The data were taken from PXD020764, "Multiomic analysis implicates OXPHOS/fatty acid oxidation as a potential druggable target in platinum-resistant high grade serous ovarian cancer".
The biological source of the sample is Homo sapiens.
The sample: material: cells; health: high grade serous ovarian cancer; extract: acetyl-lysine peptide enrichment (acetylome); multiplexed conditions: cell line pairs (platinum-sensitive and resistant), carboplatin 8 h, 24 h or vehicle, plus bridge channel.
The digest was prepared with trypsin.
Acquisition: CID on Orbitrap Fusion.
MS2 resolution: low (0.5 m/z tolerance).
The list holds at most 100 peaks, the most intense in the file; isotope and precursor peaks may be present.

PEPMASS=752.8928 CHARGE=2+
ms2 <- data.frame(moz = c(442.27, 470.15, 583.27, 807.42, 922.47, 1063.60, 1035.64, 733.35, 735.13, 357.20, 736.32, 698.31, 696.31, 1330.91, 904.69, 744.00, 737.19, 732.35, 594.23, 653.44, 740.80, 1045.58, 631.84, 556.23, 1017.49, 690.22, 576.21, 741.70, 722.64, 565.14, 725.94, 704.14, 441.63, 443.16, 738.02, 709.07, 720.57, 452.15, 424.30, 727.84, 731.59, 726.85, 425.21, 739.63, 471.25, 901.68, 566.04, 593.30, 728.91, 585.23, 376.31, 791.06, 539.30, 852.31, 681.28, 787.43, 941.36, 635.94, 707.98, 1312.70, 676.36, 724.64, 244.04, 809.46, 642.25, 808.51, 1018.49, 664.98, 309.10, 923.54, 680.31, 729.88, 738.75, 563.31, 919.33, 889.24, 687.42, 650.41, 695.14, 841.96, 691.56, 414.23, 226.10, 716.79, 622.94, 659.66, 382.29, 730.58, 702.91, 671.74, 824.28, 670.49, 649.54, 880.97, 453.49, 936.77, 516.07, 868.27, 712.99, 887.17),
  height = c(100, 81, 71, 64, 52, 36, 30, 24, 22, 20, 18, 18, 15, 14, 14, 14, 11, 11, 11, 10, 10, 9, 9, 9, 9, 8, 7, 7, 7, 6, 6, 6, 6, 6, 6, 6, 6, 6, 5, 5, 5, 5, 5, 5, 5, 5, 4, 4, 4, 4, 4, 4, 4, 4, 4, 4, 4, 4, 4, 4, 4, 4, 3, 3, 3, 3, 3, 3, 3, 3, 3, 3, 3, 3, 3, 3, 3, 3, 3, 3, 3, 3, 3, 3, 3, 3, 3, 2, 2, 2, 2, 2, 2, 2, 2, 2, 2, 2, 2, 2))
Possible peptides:
#1 (+42.01)-AENLLDGPPNPK(+42.01)R (99%)
Theoretical neutral mass: 1503.7682 Da
Explained intensity: 65%
Bond coverage: 9 of 12
Protein: CREB-binding protein (CREBBP, Q92793)
Protein positions: 2-14
Observed mass: 1503.771 Da
Residues whose order the peaks leave open: G7-P8, P11-R13
Peak assignments: y3 442.27; y4 556.23; y5 653.44; y7 807.42; y8 922.47; y9 1035.64; y11(2+) 631.84; y12(2+) 696.31; b3 357.20; b4 470.15; b5 583.27; b6 698.31; b8 852.31; b10 1063.60; y3-H2O 424.30; y4-NH3 539.30; y6-H2O 732.35; y6-NH3 733.35; y9-H2O 1017.49; b4-H2O 452.15; b6-H2O 680.31; b6-NH3 681.28; b10-H2O 1045.58; b12-H2O 1312.70; p-H2O(2+) 744.00; y3 iso1 443.16; b4 iso1 471.25; y7 iso1 808.51; y8 iso1 923.54